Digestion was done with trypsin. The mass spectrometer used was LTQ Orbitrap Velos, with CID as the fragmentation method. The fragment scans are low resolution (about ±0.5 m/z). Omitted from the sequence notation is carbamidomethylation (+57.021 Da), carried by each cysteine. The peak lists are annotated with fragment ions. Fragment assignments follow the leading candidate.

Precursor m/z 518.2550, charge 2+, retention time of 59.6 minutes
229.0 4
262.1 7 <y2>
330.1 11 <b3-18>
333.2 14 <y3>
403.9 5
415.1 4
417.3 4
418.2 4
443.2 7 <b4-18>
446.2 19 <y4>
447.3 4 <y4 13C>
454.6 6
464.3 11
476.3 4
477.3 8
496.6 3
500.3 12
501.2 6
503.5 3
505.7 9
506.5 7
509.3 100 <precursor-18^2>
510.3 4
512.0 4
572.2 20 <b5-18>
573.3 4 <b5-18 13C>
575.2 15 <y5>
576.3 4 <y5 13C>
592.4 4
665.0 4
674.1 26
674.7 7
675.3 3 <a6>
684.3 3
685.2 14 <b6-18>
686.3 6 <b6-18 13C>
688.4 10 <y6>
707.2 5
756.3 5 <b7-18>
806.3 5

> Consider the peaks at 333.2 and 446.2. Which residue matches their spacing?
With a residue mass of 113.1, leucine or isoleucine (L/I) matches the gap of 113.0.

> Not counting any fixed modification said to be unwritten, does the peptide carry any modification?
Yes, the following: oxidation on M3.

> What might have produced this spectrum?
EAM(+15.99)LEIADK
Confidence: almost certain